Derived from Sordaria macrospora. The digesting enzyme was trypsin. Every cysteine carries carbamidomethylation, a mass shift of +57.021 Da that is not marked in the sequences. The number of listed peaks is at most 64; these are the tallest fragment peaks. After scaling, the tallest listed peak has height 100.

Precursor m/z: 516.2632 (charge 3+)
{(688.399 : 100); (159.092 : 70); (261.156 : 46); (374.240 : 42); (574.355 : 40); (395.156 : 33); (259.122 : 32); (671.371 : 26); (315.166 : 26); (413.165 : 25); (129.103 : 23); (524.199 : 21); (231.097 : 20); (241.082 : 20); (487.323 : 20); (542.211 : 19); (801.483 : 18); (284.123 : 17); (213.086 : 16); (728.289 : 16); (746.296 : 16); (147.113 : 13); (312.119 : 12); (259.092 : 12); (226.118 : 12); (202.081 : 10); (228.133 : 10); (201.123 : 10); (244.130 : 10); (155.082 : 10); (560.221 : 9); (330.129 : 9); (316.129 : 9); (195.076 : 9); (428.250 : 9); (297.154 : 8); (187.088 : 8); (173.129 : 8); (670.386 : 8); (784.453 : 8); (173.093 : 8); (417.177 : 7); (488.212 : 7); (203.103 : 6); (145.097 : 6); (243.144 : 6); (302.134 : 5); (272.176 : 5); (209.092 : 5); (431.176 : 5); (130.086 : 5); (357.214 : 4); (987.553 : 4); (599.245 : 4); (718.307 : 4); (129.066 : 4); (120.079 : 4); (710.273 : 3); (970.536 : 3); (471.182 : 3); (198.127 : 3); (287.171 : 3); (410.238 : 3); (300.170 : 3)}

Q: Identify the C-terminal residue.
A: It is lysine (K).

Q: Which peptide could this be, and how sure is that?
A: EEATEWLNSLLNK
Match probability: 99%

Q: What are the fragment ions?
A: 129.103: y1-H2O, 130.086: y1-NH3, 145.097: int(AT-CO), 147.113: y1, 155.082: int(AT-H2O), 159.092: imm. W, 173.093: int(AT), 173.129: int(SL-CO), 201.123: int(SL), 202.081: int(NS), 228.133: int(LN), 231.097: a2, 241.082: b2-H2O, 243.144: y2-H2O, 244.130: y2-NH3, 259.092: b2, 261.156: y2, 272.176: int(WL-CO), 297.154: int(LNS-H2O), 300.170: int(WL), 302.134: a3, 312.119: b3-H2O, 315.166: int(LNS), 316.129: int(EW), 330.129: b3, 357.214: y3-NH3, 374.240: y3, 413.165: b4-H2O, 417.177: int(TEW), 428.250: int(LNSL), 431.176: b4, 487.323: y4, 488.212: int(ATEW), 542.211: b5-H2O, 560.221: b5, 574.355: y5, 670.386: y6-H2O, 671.371: y6-NH3, 688.399: y6, 718.307: a6, 728.289: b6-H2O, 746.296: b6, 784.453: y7-NH3, 801.483: y7, 970.536: y8-NH3, 987.553: y8